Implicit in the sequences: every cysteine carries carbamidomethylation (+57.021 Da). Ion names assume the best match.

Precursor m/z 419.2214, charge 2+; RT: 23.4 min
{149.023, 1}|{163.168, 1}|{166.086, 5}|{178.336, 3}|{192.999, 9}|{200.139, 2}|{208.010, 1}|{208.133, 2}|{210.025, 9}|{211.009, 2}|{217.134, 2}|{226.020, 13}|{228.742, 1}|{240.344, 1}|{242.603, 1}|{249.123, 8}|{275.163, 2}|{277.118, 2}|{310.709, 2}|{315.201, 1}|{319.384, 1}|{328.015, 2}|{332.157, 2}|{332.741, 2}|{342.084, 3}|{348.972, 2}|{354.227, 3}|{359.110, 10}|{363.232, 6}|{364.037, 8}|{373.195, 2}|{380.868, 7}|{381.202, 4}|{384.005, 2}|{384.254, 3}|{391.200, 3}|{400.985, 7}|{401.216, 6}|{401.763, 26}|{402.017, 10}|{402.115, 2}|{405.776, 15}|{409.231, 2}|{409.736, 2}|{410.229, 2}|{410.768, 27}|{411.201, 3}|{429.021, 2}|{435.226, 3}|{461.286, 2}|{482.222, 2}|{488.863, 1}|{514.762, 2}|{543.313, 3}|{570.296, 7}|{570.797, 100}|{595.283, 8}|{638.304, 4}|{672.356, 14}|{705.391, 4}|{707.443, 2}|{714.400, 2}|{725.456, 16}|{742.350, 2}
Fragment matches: 166.086 [y1]; 638.304 [y5]; 200.139 [b2]; 543.313 [b5]; 672.356 [b6]; 277.118 [y2-H2O]
Candidate: AKETLEF, 75%; else none of these, 25%
Neutral mass: 836.428 Da

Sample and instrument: Organism: Staphylococcus aureus. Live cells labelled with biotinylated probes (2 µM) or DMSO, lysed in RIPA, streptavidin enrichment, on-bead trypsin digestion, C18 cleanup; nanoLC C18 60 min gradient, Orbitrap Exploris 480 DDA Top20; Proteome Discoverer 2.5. Recorded for this sample: strain: USA300 JE2; material: cells; medium: tryptic soy agar with 100 mM MgCl2; time: 24 h growth; extract: streptavidin enrichment of probe-labelled proteins. Proteins were cut into peptides with trypsin. Fragmented by CID.